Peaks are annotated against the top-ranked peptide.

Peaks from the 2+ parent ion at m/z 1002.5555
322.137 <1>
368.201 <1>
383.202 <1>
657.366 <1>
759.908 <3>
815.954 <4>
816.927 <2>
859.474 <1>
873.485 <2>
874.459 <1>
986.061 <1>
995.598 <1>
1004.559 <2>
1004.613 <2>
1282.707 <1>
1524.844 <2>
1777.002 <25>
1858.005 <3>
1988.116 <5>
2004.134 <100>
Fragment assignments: y15 at 1777.00, b16 at 1858.01
Peptide candidates:
1) NLPGVELC[Carbamidomethyl]HVERLNLLK: 0.60

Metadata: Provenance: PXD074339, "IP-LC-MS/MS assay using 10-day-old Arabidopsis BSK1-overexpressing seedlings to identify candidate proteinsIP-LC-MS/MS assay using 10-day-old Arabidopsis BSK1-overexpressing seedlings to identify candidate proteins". In terms of species, the sample is from Arabidopsis thaliana. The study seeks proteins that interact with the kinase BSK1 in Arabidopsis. Experimental condition: material: seedlings; time: 10 days; extract: anti-GFP immunoprecipitation. Proteins were proteolysed with trypsin. Fragmentation was carried out by CID, with timsTOF Pro as the instrument.